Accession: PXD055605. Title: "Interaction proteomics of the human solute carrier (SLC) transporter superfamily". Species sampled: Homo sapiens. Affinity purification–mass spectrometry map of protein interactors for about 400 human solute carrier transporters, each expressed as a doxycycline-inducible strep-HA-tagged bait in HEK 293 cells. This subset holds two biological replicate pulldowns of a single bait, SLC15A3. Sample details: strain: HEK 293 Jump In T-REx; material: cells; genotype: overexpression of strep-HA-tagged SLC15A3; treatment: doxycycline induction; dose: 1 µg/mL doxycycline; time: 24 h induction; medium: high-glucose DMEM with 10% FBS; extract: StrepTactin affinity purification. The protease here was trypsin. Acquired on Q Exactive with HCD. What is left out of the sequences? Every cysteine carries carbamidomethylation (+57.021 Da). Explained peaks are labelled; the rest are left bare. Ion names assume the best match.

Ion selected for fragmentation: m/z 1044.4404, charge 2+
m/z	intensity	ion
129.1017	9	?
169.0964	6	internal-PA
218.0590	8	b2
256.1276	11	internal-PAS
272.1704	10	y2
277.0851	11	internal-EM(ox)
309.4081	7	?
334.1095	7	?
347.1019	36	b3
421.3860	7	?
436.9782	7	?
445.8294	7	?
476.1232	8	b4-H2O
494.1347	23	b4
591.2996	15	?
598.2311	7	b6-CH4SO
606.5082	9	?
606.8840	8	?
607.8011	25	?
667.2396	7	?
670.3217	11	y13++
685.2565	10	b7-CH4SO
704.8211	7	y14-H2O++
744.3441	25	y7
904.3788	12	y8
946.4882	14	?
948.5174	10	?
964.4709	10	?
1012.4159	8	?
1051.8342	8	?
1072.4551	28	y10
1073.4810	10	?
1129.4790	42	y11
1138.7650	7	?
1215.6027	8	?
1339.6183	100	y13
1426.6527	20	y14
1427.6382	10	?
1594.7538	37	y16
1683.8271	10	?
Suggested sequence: CGEM(ox)PASPLGPACPSAGCPR (99%)
PTMs: oxidation on M4
Calculated mass: 2086.8693 Da
Error: -1.5 ppm
Cleavages seen: 10 of 19
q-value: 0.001
From protein: Solute carrier family 15 member 3 (SLC15A3, Q8IY34)
Residues: 131-150
Protein's organism: Homo sapiens
Measured neutral mass: 2086.866 Da
Peptide ends: one end was not made by the enzyme
Stretches of unproven order: C1-G2, P5-A6, P8-L9, P11-A12, P14-C18, P19-R20